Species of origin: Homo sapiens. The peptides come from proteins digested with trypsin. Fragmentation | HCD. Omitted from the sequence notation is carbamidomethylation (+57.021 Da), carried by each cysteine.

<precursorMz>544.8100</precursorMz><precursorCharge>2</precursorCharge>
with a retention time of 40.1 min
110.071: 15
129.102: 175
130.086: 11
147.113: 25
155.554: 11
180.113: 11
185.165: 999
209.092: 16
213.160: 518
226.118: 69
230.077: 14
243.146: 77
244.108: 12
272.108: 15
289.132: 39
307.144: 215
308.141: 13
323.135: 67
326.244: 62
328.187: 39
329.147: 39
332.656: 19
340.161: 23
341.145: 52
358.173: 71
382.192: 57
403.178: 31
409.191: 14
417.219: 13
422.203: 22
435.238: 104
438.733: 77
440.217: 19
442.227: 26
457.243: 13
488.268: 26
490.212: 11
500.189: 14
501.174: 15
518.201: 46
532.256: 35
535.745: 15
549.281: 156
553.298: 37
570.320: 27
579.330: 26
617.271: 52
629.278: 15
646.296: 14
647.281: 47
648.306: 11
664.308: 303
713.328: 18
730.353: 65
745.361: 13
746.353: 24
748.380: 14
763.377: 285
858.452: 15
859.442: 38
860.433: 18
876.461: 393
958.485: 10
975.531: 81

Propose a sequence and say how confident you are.
IVLVDNKCK
Probability correct: 99%

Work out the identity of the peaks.
129.10 [y1-H2O] | 130.09 [y1-NH3] | 147.11 [y1] | 185.17 [a2] | 213.16 [b2] | 230.08 [DN internal] | 243.15 [NK internal] | 289.13 [y2-H2O] | 307.14 [y2] | 326.24 [b3] | 328.19 [LVD internal] | 329.15 [VDN internal] | 332.66 [y5++] | 358.17 [DNK internal] | 382.19 [y6++] | 403.18 [NKC internal] | 435.24 [y3] | 438.73 [y7++] | 442.23 [LVDN internal] | 457.24 [VDNK internal] | 488.27 [y8++] | 518.20 [DNKC internal] | 532.26 [y4-NH3] | 549.28 [y4] | 646.30 [y5-H2O] | 647.28 [y5-NH3] | 664.31 [y5] | 745.36 [y6-H2O] | 746.35 [y6-NH3] | 763.38 [y6] | 858.45 [y7-H2O] | 859.44 [y7-NH3] | 876.46 [y7] | 975.53 [y8]

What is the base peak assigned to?
m/z 185.165: a2, the first 2 residues (IV), charge 1+, minus CO.

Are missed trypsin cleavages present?
Missed cleavage count: 1; located after K7.